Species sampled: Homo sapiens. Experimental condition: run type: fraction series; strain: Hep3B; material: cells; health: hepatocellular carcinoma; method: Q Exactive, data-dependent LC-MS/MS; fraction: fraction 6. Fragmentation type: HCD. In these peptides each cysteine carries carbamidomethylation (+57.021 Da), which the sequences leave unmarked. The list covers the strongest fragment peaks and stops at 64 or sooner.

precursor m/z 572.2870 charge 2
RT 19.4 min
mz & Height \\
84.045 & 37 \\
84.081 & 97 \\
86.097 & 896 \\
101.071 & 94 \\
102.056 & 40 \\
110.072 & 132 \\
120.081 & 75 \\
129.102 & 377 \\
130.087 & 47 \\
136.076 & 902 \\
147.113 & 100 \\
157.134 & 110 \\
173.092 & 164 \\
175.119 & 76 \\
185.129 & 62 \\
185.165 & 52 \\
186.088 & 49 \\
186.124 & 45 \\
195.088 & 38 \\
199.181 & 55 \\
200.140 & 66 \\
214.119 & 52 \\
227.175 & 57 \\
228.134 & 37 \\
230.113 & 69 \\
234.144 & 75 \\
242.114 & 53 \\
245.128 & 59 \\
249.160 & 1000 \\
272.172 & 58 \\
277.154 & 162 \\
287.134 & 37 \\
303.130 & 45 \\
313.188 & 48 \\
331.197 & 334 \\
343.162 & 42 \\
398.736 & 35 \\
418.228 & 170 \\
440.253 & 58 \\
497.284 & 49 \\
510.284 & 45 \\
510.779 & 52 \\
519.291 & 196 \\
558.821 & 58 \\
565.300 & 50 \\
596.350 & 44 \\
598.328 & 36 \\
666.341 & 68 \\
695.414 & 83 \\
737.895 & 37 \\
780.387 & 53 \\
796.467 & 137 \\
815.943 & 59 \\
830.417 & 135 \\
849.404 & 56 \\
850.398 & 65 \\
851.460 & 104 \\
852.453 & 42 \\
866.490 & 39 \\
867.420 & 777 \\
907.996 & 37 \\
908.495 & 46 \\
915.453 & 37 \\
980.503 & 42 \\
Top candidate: YISNTFSPSK 99%
Modified residues: none
Molecular formula: C52H78N12O17
Calculated mass: 1142.5608 Da
Error: -1.2 ppm
Explained intensity: 66%
Bonds covered: 9 of 9
From protein: SWI/SNF-related matrix-associated actin-dependent regulator of chromatin subfamily D member 2 (SMARCD2, Q92925)
Position in protein: 197-206
Species: Homo sapiens
Observed mass: 1142.559 Da
Assigned peaks: {"immonium K-NH3": 84.081, "immonium L/I": 86.097, "immonium F": 120.081, "y1-H2O": 129.102, "y1-NH3": 130.087, "immonium Y": 136.076, "y1": 147.113, "y2": 234.144, "a2": 249.160, "b2": 277.154, "int SNT": 303.130, "y3-H2O": 313.188, "y3": 331.197, "y4": 418.228, "y5": 565.300, "y6": 666.341, "y7": 780.387, "y8-H2O": 849.404, "y8-NH3": 850.398, "y8": 867.420, "y9": 980.503}